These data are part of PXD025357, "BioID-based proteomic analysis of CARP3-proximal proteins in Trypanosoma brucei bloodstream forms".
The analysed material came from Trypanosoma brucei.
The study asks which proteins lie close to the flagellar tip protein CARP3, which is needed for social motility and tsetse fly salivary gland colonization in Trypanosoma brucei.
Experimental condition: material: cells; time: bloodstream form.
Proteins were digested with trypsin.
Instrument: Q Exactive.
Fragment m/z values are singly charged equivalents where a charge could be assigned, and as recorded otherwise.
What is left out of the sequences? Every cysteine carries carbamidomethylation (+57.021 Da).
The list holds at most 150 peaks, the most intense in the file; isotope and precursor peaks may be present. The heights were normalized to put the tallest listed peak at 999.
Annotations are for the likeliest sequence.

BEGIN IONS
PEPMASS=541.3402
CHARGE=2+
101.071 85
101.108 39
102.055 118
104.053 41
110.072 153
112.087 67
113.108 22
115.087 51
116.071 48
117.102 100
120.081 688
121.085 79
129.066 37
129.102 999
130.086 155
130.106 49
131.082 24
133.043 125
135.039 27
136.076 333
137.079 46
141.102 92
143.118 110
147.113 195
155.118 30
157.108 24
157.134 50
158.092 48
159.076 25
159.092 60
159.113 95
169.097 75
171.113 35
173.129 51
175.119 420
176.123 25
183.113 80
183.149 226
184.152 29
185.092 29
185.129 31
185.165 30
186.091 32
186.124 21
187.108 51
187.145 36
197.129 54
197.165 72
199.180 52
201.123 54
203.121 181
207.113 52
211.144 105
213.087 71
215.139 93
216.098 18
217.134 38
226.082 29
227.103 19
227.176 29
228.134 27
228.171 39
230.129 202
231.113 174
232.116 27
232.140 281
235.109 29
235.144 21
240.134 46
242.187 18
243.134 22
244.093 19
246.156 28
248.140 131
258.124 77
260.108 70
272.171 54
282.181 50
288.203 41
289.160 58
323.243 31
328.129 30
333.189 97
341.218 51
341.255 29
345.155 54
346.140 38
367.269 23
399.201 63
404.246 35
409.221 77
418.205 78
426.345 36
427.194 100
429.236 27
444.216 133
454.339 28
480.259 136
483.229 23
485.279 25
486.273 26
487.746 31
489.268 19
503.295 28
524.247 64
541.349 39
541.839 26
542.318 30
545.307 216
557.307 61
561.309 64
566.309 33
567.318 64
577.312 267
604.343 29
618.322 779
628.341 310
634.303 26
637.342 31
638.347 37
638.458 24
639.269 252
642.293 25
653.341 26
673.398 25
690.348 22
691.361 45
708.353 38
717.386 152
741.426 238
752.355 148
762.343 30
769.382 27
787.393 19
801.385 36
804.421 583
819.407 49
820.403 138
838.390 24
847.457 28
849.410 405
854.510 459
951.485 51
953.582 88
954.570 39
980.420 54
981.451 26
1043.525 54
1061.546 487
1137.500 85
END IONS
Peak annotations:
175.119  y_1
232.140  y_2
444.216  y_4
557.307  y_5
628.341  y_6
741.426  y_7
854.510  y_8
953.582  y_9
228.171  b_2
341.255  b_3
454.339  b_4
638.458  b_6
157.108  y_1-H2O
158.092  y_1-NH3
427.194  y_4-NH3
211.144  b_2-NH3
323.243  b_3-H2O
101.108  a_1
426.345  a_4
112.087  imm R-NH3
176.123  y_1 isotope
Interpretation: KVLIAIPDGR - 99%
Modifications: none
Elemental formula: C49H88N14O13
Error: +0.3 ppm
Backbone bonds with an ion: 8 of 9
Source protein: glutamate--tRNA ligase (Tb06.26G9.450, Q587C5)
Order not fixed by the main ion series: P7-D8